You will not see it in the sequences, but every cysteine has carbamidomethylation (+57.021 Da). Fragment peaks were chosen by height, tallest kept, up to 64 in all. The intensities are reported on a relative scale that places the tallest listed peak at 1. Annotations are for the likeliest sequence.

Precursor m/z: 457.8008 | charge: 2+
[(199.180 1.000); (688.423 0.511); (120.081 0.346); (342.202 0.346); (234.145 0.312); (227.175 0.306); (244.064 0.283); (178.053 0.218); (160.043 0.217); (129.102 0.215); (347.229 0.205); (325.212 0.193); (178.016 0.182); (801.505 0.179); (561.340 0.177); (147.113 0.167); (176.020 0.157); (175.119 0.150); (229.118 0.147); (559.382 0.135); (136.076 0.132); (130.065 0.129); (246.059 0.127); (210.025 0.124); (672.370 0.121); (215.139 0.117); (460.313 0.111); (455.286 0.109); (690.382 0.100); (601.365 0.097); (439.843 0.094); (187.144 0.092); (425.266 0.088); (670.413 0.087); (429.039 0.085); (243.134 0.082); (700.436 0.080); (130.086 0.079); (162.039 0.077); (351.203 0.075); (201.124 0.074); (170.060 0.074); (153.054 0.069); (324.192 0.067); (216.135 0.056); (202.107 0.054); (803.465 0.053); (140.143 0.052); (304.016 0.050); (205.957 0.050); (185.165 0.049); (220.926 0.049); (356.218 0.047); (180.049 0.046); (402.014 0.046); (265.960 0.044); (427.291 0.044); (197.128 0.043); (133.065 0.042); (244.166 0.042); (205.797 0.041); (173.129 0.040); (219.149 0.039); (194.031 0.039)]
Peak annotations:
129.102,y1-H2O
130.086,y1-NH3
147.113,y1
199.180,a2
216.135,y2-H2O
227.175,b2
234.145,y2
324.192,LEV-H2O internal
342.202,LEV internal
347.229,y3
356.218,b3
427.291,a4
455.286,b4
460.313,y4
559.382,y5
670.413,y6-H2O
688.423,y6
801.505,y7
ID: LLEVLISK (confident)
Modifications: none
Formula: C43H79N9O12
Theoretical neutral mass: 913.5848 Da
Precursor error: +2.4 ppm
Matched intensity: 46%

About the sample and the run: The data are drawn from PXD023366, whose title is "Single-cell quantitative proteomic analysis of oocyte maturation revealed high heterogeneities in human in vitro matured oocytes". Sample organism: Homo sapiens. Experimental condition: material: oocyte (single cell); time: metaphase II; treatment: in vitro maturation. Proteins were proteolysed with trypsin. Fragmentation: HCD; instrument: Q Exactive HF.